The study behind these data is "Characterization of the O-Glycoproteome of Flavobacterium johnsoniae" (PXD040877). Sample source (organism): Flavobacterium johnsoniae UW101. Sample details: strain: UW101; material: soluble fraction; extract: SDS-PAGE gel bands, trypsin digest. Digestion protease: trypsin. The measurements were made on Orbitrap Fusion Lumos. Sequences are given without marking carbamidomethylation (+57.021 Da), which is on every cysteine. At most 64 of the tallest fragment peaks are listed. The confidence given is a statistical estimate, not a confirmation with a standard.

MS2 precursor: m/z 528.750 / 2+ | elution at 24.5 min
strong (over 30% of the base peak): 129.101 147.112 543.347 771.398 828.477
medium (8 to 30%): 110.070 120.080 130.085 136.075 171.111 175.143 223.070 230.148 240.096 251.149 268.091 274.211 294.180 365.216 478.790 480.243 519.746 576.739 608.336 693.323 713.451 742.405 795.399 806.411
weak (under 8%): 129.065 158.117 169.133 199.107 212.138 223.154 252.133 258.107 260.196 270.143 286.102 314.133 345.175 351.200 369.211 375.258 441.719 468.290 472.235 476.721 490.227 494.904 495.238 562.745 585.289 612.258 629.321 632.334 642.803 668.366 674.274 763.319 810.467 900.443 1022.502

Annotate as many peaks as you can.
147.11 [y1], 294.18 [y2], 365.22 [y3], 480.24 [y4], 608.34 [y5], 771.40 [y6], 900.44 [y7], 286.10 [b2], 763.32 [b6], 129.10 [y1-H2O], 130.09 [y1-NH3], 441.72 [y7-H2O++], 268.09 [b2-H2O], 674.27 [b5-H2O], 129.07 [a1], 258.11 [a2], 519.75 [prec-H2O++], 120.08 [immonium F], 136.08 [immonium Y]

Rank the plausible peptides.
* (+42.01)-NEYKDAFK (90%)